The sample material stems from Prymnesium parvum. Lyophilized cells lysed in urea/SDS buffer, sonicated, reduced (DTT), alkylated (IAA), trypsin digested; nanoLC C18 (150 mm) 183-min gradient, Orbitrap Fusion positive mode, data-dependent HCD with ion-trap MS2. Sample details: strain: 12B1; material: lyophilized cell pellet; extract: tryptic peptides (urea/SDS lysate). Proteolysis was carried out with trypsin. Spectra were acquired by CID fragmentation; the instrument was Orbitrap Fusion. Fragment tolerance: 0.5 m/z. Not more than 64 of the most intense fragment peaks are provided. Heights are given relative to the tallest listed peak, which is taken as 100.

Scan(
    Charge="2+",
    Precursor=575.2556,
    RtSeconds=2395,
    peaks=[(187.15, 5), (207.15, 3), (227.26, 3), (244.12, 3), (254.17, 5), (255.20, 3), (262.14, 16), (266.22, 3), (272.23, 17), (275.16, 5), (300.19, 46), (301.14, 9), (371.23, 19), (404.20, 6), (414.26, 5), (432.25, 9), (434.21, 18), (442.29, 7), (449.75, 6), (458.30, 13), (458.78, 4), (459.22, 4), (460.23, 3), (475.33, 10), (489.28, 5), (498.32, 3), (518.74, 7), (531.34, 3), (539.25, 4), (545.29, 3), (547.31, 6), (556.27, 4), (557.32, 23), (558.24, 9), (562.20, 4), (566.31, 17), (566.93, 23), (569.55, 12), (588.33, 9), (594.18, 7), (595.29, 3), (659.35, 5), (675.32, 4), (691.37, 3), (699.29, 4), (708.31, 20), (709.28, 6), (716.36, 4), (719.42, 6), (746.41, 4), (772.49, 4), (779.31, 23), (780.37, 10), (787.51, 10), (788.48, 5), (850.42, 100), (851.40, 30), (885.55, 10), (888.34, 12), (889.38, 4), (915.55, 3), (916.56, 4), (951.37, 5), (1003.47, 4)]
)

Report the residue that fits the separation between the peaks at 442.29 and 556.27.
The interval measures 113.98 and matches asparagine (N), residue mass 114.04.

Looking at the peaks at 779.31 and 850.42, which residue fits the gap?
Here the gap is 71.11, a match for alanine (A) with its residue mass of 71.04.

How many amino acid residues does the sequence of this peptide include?
Number of residues: 10.

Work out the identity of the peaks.
244.12 y2-H2O, 262.14 y2, 272.23 a2, 300.19 b2, 371.23 b3, 414.26 a4, 434.21 y4, 442.29 b4, 518.74 y9^2+, 539.25 b5-NH3, 556.27 b5, 566.31 prec-H2O^2+, 594.18 y5, 595.29 y5 iso1, 699.29 b6-NH3, 708.31 y6, 709.28 y6 iso1, 716.36 b6, 779.31 y7, 780.37 y7 iso1, 850.42 y8, 851.40 y8 iso1, 888.34 b8, 889.38 b8 iso1

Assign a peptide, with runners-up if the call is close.
LWAANC[+57.0215]GDSR
Chance of being right: 0.99